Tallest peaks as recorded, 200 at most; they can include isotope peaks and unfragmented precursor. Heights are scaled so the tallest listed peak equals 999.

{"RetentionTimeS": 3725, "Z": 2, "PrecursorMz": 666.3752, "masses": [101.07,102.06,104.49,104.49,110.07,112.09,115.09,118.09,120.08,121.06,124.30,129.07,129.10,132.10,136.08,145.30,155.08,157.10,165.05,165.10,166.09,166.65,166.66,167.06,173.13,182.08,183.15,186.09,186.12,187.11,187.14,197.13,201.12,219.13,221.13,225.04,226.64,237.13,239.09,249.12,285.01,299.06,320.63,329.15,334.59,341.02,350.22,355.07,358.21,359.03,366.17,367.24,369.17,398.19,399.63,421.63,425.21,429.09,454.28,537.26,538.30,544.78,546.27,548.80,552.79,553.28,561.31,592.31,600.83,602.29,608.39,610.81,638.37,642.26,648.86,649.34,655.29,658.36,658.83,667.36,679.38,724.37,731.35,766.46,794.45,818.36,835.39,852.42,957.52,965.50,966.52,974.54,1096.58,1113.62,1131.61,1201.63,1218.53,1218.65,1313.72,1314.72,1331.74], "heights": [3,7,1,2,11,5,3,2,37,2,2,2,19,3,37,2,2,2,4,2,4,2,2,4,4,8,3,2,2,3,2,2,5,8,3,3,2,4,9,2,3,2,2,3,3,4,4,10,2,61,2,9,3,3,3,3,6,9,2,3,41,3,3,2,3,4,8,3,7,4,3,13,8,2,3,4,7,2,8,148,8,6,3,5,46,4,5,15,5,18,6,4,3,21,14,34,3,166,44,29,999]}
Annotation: 132.10: y1 +L, 219.13: y2 +S, 538.30: y4 +YR, 724.37: y6 +GE, 852.42: y7 +Q, 965.50: y8 +L, 561.31: y9++ +R, 1218.65: y10 +P, 367.24: b3 +LPR, 608.39: b5 +LQ, 794.45: b7 +GE, 957.52: b8 +Y, 1113.62: b9 +R, 600.83: b10++ +S, 201.12: y2-H2O, 358.21: y3-NH3, 835.39: y7-NH3, 552.79: y9-NH3++, 1201.63: y10-NH3, 350.22: b3-NH3, 1096.58: b9-NH3, 548.80: b9-NH3++, 592.31: b10-NH3++, 183.15: a2, 766.46: a7, 1331.74: p, 101.07: imm(Q), 102.06: imm(E), 112.09: imm(R-NH3), 136.08: imm(Y)
Best match: LPRLQGEYRSL
ID confidence: very strong
Elemental formula: C59H98N18O17 | Calculated monoisotopic mass: 1330.7357 Da | Precursor error: +0.1 ppm | Cleavages seen: 9 of 10 | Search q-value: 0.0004 | Precursor neutral mass: 1330.736 Da

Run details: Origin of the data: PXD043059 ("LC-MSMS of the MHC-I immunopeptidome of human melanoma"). Source species: Homo sapiens. Experimental condition: extract: MHC class I immunoprecipitated peptides. The samples were not digested with a protease. Data were collected on orbitrap.